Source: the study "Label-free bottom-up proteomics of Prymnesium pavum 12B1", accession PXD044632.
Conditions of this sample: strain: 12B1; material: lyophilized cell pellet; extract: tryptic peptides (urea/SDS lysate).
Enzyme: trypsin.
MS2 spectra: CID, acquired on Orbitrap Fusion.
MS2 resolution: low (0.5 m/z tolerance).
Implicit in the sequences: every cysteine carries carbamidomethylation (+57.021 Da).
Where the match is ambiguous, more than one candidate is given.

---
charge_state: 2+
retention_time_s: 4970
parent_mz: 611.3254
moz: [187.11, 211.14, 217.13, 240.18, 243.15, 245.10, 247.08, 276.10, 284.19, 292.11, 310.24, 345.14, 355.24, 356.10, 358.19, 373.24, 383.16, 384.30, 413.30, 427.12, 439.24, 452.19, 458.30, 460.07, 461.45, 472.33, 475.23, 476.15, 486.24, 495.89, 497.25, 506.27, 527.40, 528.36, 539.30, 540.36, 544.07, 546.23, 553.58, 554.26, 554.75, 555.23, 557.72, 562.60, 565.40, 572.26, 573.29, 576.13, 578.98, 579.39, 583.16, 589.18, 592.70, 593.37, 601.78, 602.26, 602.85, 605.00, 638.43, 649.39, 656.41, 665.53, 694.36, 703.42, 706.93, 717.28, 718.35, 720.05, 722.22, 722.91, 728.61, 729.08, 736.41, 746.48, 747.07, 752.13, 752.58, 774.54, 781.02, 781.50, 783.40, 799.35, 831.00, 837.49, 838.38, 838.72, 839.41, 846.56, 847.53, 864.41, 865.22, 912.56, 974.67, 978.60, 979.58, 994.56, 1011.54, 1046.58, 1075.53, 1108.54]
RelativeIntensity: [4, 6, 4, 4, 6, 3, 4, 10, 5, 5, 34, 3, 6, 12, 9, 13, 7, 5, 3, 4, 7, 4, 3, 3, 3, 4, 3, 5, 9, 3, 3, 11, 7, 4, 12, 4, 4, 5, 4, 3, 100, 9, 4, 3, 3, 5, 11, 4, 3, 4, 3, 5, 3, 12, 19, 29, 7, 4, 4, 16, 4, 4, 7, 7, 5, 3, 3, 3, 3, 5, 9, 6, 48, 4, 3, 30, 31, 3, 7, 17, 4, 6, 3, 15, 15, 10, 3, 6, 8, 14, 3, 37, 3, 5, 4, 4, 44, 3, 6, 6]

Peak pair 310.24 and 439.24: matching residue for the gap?
The peaks are 129.00 apart, matching glutamate (E) with residue mass 129.04.

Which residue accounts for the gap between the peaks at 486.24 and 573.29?
Delta = 87.05; match: serine (S) (residue mass 87.03).

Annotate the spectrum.
310.24,y2+ +YK
439.24,y3+ +E
649.39,y5+ +PI
736.41,y6+ +S
864.41,y7+ +Q
1011.54,y8+ +F
506.27,y8++
1108.54,y9+ +P
554.75,y9++
211.14,b2+ +LP
358.19,b3+ +F
486.24,b4+ +Q
573.29,b5+ +S
783.40,b7+ +PI
912.56,b8+ +E
1075.53,b9+ +Y
994.56,y8-NH3+
458.30,a4+
602.26,p-H2O++
865.22,y7+ 13C

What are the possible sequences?
LPFQSPIEYK
How sure: 99%

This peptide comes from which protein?
Plastid lipid-associated protein/fibrillin conserved domain-containing protein (AB1Y20_005559, A0AB34J4N2), residues 249 to 258.

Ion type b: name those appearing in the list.
b2, b3, b4, b5, b7, b8 and b9.

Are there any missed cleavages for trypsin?
Zero.